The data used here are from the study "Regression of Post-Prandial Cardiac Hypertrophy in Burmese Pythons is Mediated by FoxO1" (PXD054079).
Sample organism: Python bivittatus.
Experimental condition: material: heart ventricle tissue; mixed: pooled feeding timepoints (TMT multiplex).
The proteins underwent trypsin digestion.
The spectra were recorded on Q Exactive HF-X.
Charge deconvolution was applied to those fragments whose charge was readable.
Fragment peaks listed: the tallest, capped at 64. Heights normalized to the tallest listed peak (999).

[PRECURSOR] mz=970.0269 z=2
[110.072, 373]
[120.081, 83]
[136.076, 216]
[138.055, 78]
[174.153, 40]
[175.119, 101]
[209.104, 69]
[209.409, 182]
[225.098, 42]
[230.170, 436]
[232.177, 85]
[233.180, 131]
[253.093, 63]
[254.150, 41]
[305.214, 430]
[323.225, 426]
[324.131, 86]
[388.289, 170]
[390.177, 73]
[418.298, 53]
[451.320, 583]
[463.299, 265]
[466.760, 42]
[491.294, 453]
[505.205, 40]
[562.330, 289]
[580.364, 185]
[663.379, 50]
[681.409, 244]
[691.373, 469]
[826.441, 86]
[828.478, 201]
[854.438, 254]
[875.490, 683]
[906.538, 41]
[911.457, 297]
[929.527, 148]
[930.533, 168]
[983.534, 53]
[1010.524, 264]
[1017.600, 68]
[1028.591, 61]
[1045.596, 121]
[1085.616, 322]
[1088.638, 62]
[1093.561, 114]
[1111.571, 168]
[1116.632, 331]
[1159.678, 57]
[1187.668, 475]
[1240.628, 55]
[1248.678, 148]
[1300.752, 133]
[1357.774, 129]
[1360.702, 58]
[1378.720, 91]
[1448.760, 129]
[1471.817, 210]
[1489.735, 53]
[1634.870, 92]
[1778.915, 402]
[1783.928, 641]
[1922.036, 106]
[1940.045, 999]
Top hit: (tmtpro)-WAEYGVTFTEK(tmtpro) (confidence 0.99)
Mods: a TMTpro tag on the N-terminus and a TMTpro tag on K11
Elemental formula: C79[13C]14H137N15[15N]4O25
Monoisotopic mass: 1938.0384 Da
Precursor mass error: +0.4 ppm
Bond coverage: 10 of 10
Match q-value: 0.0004
From protein: Non-selective voltage-gated ion channel VDAC2 (VDAC2, A0A9F2WI89)
Protein positions: 78-88
Peaks accounted for:
m/z 451.320: y1
m/z 691.373: b3
m/z 491.294: b1
m/z 305.214: intact tag
m/z 1085.616: y7
m/z 911.457: b5
m/z 562.330: b2
m/z 463.299: a1
m/z 1010.524: b6
m/z 854.438: b4
m/z 681.409: y3
m/z 136.076: immonium Y
m/z 828.478: y4
m/z 580.364: y2
m/z 1111.571: b7
m/z 930.533: y5 13C
m/z 929.527: y5
m/z 1248.678: y8
m/z 1448.760: y10
m/z 1093.561: b7-H2O
m/z 826.441: a4
m/z 120.081: immonium F
m/z 1028.591: y6
m/z 1360.702: y9-NH3
m/z 1240.628: b8-H2O
m/z 663.379: a3